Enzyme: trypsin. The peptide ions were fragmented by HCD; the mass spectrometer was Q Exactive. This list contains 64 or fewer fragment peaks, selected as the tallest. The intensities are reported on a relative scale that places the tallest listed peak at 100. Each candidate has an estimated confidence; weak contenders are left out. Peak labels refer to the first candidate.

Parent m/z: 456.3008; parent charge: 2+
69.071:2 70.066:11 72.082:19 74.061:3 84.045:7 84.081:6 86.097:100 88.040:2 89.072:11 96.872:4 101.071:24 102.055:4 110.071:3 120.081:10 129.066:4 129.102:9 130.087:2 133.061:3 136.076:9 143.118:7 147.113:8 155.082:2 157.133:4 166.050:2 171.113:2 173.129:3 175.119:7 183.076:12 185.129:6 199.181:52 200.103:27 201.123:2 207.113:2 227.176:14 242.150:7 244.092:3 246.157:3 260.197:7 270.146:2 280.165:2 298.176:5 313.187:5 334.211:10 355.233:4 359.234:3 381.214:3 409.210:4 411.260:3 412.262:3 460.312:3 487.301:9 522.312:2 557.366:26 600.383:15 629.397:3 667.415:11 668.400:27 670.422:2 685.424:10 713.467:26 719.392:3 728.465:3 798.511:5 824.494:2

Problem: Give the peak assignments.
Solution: 70.066 is immonium P | 84.045 is immonium Q-NH3 | 84.081 is immonium K-NH3 | 86.097 is immonium L/I | 101.071 is immonium Q | 129.102 is y1-H2O | 130.087 is y1-NH3 | 147.113 is y1 | 173.129 is int. SL-CO | 199.181 is a2 | 201.123 is int. SL | 227.176 is b2 | 242.150 is int. IQ | 260.197 is y2 | 280.165 is int. PSL-H2O | 298.176 is int. PSL | 334.211 is y6-H2O^2 | 355.233 is b3 | 411.260 is int. PSLL | 460.312 is y4 | 557.366 is y5 | 667.415 is y6-H2O | 668.400 is y6-NH3 | 685.424 is y6 | 798.511 is y7

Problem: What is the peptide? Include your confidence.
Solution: IIQPSLLK
Posterior probability: 99%